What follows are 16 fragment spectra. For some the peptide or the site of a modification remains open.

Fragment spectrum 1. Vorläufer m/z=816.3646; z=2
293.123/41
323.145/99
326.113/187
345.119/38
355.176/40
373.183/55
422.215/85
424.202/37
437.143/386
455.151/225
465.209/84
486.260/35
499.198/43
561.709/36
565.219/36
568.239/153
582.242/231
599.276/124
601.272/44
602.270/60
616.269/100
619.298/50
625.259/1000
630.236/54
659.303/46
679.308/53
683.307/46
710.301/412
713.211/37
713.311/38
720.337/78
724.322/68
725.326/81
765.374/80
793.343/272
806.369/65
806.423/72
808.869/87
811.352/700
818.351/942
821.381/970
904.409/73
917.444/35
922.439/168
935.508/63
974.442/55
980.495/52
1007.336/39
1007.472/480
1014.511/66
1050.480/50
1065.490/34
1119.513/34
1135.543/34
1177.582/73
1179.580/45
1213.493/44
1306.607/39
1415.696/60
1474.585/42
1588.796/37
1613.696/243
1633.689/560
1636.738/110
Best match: GHQVC(cam)QTPVGIEC(triox)R
Reliability: 0.90
Intensity explained: 59%
Bond coverage: 10 of 13
Precursor neutral mass: 1630.715 Da
Assigned peaks: [(326.11, "y2+"), (455.15, "y3+"), (568.24, "y4+"), (625.26, "y5+"), (724.32, "y6+"), (821.38, "y7+"), (922.44, "y8+"), (1050.48, "y9+"), (323.15, "b3+"), (422.22, "b4+"), (582.24, "b5+"), (710.30, "b6+"), (811.35, "b7+"), (1007.47, "b9+"), (1177.58, "b11+"), (1306.61, "b12+"), (437.14, "y3-H2O+"), (904.41, "y8-H2O+"), (565.22, "b5-NH3+"), (793.34, "b7-H2O+")]

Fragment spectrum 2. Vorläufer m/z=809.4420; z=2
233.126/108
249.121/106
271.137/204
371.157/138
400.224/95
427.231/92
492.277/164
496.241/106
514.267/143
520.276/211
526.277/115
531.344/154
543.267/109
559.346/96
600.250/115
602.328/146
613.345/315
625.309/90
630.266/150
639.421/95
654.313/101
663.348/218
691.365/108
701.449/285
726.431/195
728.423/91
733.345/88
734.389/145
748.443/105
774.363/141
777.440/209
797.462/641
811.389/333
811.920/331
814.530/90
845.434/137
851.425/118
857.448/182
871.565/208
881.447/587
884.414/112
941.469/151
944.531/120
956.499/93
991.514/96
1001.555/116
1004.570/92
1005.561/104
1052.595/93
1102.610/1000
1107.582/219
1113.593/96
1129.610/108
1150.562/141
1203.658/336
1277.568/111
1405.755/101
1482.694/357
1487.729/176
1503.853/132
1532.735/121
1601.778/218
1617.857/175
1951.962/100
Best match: NVGVDDFGLGILLASK
Reliability: 0.90
Intensity explained: 9%
Bond coverage: 6 of 15
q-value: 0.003
Precursor neutral mass: 1616.869 Da
Assigned peaks: [(531.34, "y5+"), (701.45, "y7+"), (814.53, "y8+"), (871.57, "y9+"), (271.14, "b3+"), (600.25, "b6+")]

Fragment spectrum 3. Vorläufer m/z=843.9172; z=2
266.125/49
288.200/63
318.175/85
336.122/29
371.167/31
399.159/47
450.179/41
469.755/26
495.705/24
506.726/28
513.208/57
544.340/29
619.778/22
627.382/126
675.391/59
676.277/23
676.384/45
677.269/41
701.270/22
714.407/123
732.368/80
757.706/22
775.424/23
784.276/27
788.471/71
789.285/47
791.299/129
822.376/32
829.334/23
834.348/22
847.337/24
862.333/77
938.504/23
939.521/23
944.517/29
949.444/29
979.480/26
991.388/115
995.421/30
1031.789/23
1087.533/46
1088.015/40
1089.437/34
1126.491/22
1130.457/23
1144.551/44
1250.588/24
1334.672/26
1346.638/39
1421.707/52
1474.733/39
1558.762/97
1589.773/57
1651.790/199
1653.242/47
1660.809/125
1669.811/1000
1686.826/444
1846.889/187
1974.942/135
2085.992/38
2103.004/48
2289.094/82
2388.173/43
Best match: QHSN(deam)SNMVIMLIGNK
Reliability: 0.40
Could also be: QHSNSN(deam)MVIMLIGNK [0.20]
Precursor neutral mass: 1685.820 Da
Assigned peaks for the first candidate: [(318.18, "y3+"), (544.34, "y5+"), (675.39, "y6+"), (788.47, "y7+"), (1334.67, "y12+"), (1421.71, "y13+"), (1558.76, "y14+"), (266.13, "b2+"), (450.18, "b8++"), (506.73, "b9++"), (336.12, "b3-NH3+"), (995.42, "b9-NH3+"), (619.78, "b11-H2O++"), (1686.83, "prec+")]

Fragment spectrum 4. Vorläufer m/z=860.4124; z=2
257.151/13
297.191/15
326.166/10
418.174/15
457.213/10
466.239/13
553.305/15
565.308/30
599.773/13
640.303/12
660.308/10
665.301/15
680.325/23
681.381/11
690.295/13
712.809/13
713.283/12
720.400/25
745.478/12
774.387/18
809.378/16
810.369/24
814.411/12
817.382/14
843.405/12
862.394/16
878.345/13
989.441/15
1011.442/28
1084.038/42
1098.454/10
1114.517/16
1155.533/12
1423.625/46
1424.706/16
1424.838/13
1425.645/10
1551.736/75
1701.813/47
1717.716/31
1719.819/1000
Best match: PAKPEVSSDEDVQYR
Reliability: 0.99
Intensity explained: 72%
Bond coverage: 8 of 14
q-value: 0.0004
Precursor neutral mass: 1718.810 Da
Assigned peaks: [(466.24, "y3+"), (565.31, "y4+"), (680.33, "y5+"), (809.38, "y6+"), (1011.44, "y8+"), (1098.45, "y9+"), (1423.63, "y12+"), (1551.74, "y13+"), (297.19, "b3+"), (1155.53, "b11+"), (1719.82, "prec+")]

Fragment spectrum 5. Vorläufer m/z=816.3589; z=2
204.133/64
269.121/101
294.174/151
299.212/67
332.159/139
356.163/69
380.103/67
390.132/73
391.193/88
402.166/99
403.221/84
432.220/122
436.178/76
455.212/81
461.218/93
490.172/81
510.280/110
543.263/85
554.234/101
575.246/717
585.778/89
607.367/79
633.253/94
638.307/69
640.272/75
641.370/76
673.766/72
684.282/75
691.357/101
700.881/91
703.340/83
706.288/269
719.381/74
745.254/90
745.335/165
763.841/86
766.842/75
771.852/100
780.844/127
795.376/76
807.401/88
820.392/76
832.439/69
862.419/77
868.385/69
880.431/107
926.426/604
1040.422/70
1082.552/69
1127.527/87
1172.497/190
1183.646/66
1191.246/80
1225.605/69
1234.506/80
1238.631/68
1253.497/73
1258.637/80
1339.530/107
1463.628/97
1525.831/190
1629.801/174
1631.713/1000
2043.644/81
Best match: KDTDSTGSGSGASM(ox)VSK at M+1
Reliability: 0.50
Precursor neutral mass: 1630.703 Da (M+1 peak)
Assigned peaks: [(638.31, "y6+"), (926.43, "y10+")]

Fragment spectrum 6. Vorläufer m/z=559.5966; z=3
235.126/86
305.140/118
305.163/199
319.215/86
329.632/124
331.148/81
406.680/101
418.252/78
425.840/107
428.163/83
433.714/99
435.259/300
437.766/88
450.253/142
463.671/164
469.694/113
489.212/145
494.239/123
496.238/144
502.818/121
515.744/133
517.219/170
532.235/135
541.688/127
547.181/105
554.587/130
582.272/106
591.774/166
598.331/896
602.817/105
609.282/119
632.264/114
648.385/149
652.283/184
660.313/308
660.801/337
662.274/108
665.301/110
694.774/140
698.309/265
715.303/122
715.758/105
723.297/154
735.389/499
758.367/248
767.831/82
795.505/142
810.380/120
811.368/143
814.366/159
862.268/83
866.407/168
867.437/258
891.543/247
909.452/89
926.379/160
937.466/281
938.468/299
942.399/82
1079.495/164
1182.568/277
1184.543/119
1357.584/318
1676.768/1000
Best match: PM(ox)IHNMAMHYLFR
Reliability: 0.70
Could also be: P(ox)MIHNMAMHYLFR [0.30]
Precursor neutral mass: 1675.768 Da
Assigned peaks for the first candidate: [(598.33, "y4+"), (735.39, "y5+"), (433.71, "y6++"), (937.47, "y7+"), (1182.57, "y9+"), (591.77, "y9++"), (660.31, "y10++"), (609.28, "b5+"), (305.14, "b5++"), (811.37, "b7+"), (942.40, "b8+"), (305.16, "y2-NH3+"), (418.25, "y3-NH3+"), (723.30, "b6-NH3+"), (1676.77, "prec+"), (938.47, "y7+ M+1")]

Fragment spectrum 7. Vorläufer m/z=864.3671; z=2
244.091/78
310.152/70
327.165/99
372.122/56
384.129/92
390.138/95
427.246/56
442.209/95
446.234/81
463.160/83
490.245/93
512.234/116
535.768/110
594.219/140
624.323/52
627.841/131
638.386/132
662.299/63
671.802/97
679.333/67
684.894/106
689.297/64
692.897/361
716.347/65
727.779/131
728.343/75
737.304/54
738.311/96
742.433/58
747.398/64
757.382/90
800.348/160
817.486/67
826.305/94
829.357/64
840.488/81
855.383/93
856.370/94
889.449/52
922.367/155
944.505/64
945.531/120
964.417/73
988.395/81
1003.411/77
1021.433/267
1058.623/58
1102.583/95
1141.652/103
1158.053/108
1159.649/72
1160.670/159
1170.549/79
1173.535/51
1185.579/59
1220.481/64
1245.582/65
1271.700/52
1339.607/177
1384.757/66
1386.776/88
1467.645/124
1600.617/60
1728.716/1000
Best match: EMEFGIVYSC(cam)VEDK with a sodium ion in place of a proton (+21.982 Da) (unlocalised)
Reliability: 0.40
Precursor neutral mass: 1726.720 Da
Assigned peaks: [(512.23, "y4+"), (922.37, "y7+"), (1021.43, "y8+"), (1467.65, "y12+"), (390.14, "b3+"), (594.22, "b5+"), (1003.41, "y8-H2O+"), (1173.54, "y10-H2O+"), (372.12, "b3-H2O+"), (689.30, "b6-H2O+")]

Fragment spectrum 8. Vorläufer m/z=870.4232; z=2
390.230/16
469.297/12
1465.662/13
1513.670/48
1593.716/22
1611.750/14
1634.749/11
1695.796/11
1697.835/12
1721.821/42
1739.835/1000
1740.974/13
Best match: LLLEYTDTSYEDKK + a sodium ion in place of a proton (+21.982 Da) (site open)
Reliability: 0.40
Precursor neutral mass: 1738.832 Da
Assigned peaks: [(390.23, "y3+"), (1513.67, "y12+"), (469.30, "b4+"), (1593.72, "b13+")]

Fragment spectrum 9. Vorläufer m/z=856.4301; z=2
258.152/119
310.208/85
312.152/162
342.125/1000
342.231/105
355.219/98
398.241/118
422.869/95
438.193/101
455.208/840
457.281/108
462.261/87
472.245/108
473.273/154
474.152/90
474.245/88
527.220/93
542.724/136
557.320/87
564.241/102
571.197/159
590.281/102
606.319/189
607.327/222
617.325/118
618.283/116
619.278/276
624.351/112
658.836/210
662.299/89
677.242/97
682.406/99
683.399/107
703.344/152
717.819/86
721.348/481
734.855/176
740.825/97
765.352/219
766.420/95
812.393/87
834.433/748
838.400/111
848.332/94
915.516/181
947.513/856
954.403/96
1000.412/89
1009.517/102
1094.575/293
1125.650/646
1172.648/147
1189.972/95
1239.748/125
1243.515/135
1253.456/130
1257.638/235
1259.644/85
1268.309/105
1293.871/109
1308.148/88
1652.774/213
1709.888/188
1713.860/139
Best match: (+26)-EADIYFLIDGSSSIR
Reliability: 0.90
Intensity explained: 44%
Bond coverage: 8 of 14
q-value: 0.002
Precursor neutral mass: 1710.846 Da
Assigned peaks: [(462.26, "y4+"), (606.32, "y6+"), (721.35, "y7+"), (834.43, "y8+"), (947.51, "y9+"), (1094.58, "y10+"), (1257.64, "y11+"), (342.13, "b3+"), (455.21, "b4+"), (618.28, "b5+"), (765.35, "b6+"), (703.34, "y7-H2O+"), (590.28, "a5+")]

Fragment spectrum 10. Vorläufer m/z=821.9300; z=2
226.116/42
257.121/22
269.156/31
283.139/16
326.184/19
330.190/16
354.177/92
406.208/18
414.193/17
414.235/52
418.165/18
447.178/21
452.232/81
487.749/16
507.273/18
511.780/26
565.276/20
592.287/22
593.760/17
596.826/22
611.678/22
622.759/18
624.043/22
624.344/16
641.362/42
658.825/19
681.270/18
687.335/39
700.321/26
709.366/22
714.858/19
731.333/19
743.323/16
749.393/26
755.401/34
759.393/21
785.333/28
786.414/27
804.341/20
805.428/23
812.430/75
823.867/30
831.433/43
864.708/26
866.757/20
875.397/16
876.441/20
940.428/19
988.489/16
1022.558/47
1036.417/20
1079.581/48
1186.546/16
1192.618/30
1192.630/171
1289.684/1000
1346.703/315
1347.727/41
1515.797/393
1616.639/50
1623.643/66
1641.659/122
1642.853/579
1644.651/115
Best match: unknown
Precursor neutral mass: 1641.845 Da

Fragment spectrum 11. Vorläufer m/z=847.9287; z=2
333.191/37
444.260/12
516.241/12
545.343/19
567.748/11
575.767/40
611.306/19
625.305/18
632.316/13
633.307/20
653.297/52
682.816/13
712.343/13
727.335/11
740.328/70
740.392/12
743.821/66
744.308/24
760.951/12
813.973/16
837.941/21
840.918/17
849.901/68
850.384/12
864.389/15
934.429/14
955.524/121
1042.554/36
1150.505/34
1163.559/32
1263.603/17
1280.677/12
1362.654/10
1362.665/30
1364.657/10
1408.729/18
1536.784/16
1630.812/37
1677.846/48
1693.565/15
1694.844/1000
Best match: ASGAGATHSPPTDLVWK
Reliability: 0.99
Intensity explained: 76%
Bond coverage: 11 of 16
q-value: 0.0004
Precursor neutral mass: 1693.843 Da
Assigned peaks: [(333.19, "y2+"), (545.34, "y4+"), (955.52, "y8+"), (1042.55, "y9+"), (1280.68, "y11+"), (1408.73, "y13+"), (740.39, "y14++"), (1536.78, "y15+"), (516.24, "b7+"), (653.30, "b8+"), (740.33, "b9+"), (934.43, "b11+"), (1150.51, "b13+"), (575.77, "b13++"), (1263.60, "b14+"), (1362.67, "b15+"), (632.32, "y11-NH3++"), (625.31, "a8+"), (1694.84, "prec+")]

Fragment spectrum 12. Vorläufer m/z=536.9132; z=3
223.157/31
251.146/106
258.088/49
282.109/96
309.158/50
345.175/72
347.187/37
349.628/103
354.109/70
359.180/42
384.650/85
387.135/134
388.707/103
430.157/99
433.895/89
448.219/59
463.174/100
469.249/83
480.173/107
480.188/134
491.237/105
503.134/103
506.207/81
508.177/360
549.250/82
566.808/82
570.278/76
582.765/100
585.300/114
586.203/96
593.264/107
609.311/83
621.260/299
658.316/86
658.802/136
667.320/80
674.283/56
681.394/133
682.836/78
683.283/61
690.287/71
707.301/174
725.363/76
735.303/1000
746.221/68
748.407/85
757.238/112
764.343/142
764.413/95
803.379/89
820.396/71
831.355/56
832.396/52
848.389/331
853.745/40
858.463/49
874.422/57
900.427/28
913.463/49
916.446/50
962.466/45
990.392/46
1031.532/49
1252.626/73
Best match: EDGS(-h2o)HINIIKDEPC(cam)
Reliability: 0.25
Precursor neutral mass: 1607.718 Da
Assigned peaks: [(682.84, "y12++"), (508.18, "b5+"), (621.26, "b6+"), (735.30, "b7+"), (848.39, "b8+"), (667.32, "b12++"), (258.09, "y2-H2O+"), (387.14, "y3-H2O+"), (831.36, "b8-NH3+"), (658.32, "b12-H2O++"), (658.80, "b12-NH3++"), (593.26, "a6+"), (820.40, "a8+")]

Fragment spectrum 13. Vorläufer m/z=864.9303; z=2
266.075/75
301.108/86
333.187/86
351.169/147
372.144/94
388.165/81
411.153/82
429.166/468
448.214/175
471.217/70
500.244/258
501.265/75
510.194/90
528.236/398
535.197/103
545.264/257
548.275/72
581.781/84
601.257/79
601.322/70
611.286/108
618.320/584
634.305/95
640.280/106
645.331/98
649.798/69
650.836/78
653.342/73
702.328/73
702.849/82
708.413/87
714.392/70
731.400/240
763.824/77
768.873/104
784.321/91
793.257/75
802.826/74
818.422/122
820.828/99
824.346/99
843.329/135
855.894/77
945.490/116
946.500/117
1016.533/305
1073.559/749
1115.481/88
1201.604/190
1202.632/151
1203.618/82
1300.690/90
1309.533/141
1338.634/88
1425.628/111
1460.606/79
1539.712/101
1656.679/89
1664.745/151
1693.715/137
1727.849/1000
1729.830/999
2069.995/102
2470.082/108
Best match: NEGQVQGADVLAVN(deam)GTR
Reliability: 0.99
Intensity explained: 38%
Bond coverage: 9 of 16
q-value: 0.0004
Precursor neutral mass: 1727.846 Da
Assigned peaks: [(333.19, "y3+"), (448.21, "y4+"), (618.32, "y6+"), (731.40, "y7+"), (945.49, "y9+"), (1016.53, "y10+"), (1073.56, "y11+"), (1201.60, "y12+"), (601.32, "y12++"), (1300.69, "y13+"), (650.84, "y13++"), (429.17, "b4+"), (528.24, "b5+"), (714.39, "y7-NH3+"), (500.24, "a5+"), (946.50, "y9+ M+1")]

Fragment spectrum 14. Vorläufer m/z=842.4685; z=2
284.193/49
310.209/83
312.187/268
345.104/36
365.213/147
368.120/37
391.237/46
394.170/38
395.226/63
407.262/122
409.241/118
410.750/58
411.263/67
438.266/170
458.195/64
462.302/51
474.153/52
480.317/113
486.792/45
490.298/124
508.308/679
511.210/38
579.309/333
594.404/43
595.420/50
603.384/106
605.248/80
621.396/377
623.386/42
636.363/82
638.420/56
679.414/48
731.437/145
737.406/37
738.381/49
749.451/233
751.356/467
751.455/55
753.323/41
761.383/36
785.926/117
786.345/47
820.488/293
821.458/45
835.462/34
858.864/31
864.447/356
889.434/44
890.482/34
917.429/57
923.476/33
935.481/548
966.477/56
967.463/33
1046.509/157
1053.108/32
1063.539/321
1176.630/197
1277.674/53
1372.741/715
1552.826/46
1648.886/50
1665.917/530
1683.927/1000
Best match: no reliable match
Precursor neutral mass: 1682.922 Da

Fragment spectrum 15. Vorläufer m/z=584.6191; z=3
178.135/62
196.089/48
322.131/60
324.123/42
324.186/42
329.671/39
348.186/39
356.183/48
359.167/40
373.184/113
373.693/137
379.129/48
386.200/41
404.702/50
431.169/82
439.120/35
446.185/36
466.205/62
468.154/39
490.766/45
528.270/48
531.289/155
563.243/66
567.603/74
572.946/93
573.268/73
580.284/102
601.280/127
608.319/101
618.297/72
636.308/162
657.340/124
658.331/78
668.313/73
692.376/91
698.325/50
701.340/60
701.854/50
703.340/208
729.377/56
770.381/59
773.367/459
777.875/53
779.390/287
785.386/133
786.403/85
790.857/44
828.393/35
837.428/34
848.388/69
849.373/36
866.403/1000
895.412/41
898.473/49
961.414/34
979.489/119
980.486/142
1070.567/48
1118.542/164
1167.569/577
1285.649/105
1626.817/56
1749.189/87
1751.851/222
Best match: GHGVDLGHIYGDNLER
Reliability: 0.99
Intensity explained: 48%
Bond coverage: 9 of 15
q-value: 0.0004
Precursor neutral mass: 1750.835 Da
Assigned peaks: [(531.29, "y4+"), (703.34, "y6+"), (866.40, "y7+"), (979.49, "y8+"), (701.34, "y12++"), (779.39, "y14++"), (466.21, "b5+"), (636.31, "b7+"), (773.37, "b8+"), (668.31, "b13++"), (848.39, "y7-H2O+"), (849.37, "y7-NH3+"), (770.38, "y14-H2O++"), (618.30, "b7-H2O+"), (608.32, "a7+"), (1751.85, "prec+"), (980.49, "y8+ M+1")]

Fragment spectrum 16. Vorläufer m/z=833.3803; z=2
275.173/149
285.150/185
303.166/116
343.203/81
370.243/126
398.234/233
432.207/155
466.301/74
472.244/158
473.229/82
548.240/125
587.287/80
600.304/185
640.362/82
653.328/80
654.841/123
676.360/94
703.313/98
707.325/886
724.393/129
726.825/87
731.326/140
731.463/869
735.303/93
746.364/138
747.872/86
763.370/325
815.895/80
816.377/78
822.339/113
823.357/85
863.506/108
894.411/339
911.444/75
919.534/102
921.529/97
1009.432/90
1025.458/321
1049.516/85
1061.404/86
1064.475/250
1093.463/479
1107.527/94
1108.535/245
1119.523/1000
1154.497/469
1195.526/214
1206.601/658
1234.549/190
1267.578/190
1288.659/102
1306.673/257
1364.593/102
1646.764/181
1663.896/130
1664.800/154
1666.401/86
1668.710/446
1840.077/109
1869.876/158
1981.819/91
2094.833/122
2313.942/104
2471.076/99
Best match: (+26)-LYEDPSIDPFQC(cam)R
Reliability: 0.40
Precursor neutral mass: 1664.746 Da
Assigned peaks: [(707.33, "y5+"), (1119.52, "y9+"), (1234.55, "y10+"), (303.17, "b2+"), (432.21, "b3+"), (731.33, "b6+"), (275.17, "a2+")]

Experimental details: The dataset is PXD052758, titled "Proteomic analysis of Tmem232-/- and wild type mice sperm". Sample origin: Mus musculus. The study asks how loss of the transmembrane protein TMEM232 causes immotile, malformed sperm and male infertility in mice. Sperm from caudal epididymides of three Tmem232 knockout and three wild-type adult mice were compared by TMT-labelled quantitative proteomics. The digestion used trypsin. Measured on timsTOF Pro. Charge deconvolution was applied to those fragments whose charge was readable.